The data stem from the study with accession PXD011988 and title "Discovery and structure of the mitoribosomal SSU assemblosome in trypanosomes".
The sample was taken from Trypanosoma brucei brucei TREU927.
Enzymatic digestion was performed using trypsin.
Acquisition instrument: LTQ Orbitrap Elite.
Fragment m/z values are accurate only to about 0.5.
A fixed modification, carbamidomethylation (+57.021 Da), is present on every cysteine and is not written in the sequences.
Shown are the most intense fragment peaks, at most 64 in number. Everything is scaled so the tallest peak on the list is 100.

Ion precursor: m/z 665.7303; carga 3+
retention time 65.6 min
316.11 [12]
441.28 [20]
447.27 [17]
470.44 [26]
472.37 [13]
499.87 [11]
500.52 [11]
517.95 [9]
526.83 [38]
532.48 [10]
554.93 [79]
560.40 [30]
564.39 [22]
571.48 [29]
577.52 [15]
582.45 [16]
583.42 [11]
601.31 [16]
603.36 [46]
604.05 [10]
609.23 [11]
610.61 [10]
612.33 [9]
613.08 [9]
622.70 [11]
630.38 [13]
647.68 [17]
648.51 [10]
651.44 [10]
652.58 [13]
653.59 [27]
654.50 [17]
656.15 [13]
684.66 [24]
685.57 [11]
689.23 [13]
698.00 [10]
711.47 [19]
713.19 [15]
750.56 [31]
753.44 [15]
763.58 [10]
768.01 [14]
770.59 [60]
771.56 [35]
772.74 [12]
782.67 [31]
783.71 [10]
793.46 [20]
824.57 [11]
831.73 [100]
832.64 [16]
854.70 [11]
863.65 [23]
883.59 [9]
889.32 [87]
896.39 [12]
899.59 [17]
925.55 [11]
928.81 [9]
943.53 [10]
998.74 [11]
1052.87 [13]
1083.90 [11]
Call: TVDVSVAVATPTGLITPIIK (good, 90%)
Modified residues: none; Chemical formula: C91H159N21O28; Monoisotopic mass: 1994.1663 Da; Mass error: +1.4 ppm; Share of listed intensity explained: 26%; Bond coverage: 8 of 19; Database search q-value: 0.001; From protein: Dihydrolipoamide acetyltransferase component of pyruvate dehydrogenase complex (Tb10.6k15.3080, Q38AK7); Location: 306-325; Species: Trypanosoma brucei; Neutral mass: 1994.169 Da
Explained peaks:
m/z 470.44: y4
m/z 472.37: b10²⁺
m/z 526.83: y10²⁺
m/z 571.48: y5
m/z 577.52: y11²⁺
m/z 613.08: y12²⁺
m/z 684.66: y6
m/z 685.57: y6+i
m/z 698.00: y14²⁺
m/z 713.19: b15²⁺
m/z 763.58: b16²⁺
m/z 824.57: b9-H2O
m/z 831.73: y17-H2O²⁺
m/z 854.70: y8
m/z 943.53: b10